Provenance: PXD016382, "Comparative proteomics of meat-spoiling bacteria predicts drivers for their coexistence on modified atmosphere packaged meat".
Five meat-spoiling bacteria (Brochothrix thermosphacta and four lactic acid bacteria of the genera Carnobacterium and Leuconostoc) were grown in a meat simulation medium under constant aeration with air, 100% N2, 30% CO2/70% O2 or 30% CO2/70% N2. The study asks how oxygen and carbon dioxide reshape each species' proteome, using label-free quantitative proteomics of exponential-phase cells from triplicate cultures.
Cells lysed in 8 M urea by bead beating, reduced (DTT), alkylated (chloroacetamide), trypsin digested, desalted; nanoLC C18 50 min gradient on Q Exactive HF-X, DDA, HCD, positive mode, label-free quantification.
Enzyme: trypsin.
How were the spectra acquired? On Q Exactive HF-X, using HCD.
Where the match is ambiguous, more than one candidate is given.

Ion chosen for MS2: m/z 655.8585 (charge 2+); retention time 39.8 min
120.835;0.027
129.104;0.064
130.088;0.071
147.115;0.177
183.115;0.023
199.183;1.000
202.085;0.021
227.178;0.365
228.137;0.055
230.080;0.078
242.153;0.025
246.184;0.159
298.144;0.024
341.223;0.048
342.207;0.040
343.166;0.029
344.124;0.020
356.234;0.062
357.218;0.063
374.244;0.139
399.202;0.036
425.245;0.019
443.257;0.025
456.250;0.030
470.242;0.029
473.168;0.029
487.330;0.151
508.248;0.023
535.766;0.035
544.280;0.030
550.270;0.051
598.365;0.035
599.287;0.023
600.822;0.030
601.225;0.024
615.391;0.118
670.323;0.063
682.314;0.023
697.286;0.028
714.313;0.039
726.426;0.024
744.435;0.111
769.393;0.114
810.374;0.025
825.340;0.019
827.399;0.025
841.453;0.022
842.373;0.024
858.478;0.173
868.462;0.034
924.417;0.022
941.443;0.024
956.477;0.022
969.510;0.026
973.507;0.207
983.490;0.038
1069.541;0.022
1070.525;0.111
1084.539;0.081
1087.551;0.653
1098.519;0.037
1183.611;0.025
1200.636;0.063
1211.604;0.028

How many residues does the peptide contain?
The peptide has 12 residues.

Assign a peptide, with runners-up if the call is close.
LLDTVVAEAHDK
Estimated probability: 99%

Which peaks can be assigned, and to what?
m/z 129.104: y1-H2O
m/z 130.088: y1-NH3
m/z 147.115: y1
m/z 199.183: a2
m/z 227.178: b2
m/z 342.207: b3
m/z 399.202: y3
m/z 425.245: b4-H2O
m/z 443.257: b4
m/z 470.242: y4
m/z 599.287: y5
m/z 670.323: y6
m/z 769.393: y7
m/z 868.462: y8
m/z 969.510: y9
m/z 1084.539: y10

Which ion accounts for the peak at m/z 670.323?
The peak at m/z 670.323 is y6: the last 6 residues (AEAHDK), charge 1+.

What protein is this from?
N-acetyltransferase (KII88_08255, A0AB35G0Q5, Leuconostoc gelidum), residues 54 to 65 (shared; other genes: 3).